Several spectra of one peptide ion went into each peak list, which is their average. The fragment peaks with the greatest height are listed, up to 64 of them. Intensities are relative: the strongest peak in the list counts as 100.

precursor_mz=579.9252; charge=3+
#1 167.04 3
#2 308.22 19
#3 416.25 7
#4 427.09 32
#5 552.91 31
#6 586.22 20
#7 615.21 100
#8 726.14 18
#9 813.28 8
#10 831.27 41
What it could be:
* QGRPYAM(ox)SSETSHDR, 60%
Fragment assignments: y5(2+) = 308.22; y7(2+) = 416.25; y3 = 427.09; y5 = 615.21; y6-18 = 726.14; y7-18 = 813.28; y7 = 831.27

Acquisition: Organism(s): Zea mays. Fragmentation by HCD. The fragment scans are low resolution (about ±0.5 m/z).